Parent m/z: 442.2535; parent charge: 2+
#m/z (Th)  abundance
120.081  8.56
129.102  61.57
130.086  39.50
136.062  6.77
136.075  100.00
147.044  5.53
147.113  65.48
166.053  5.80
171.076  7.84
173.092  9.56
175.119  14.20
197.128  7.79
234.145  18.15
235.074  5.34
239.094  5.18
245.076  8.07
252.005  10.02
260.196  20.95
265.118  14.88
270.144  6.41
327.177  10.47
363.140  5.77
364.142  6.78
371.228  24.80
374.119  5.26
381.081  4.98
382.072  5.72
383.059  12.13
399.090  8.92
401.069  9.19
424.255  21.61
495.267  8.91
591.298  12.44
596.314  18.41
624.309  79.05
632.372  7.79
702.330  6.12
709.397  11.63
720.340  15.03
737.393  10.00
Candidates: {"[+42.0106]-QRPAEIK": "high"}
PTMs: acetylation on the N-terminus; Intensity explained: 51%; Bond coverage: 5 of 6; From protein: Keratin, type I cytoskeletal 14 (KRT14, P02533); Taxon: Homo sapiens; Measured neutral mass: 882.492 Da; Order not fixed by the main ion series: P3-A4
Peak assignments:
129.102 y1-H2O
130.086 y1-NH3
147.113 y1
171.076 b1
260.196 y2
327.177 b2
371.228 y3-H2O
495.267 b4
596.314 a5
624.309 b5
709.397 a6
737.393 b6

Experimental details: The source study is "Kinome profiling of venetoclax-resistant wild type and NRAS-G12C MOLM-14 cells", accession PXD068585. The sample was taken from Homo sapiens. Experimental condition: strain: MOLM-14; material: cells; genotype: NRAS G12C; extract: multiplexed kinase inhibitor bead enrichment. Digestion: trypsin. Spectra from Q Exactive HF, fragmentation method HCD.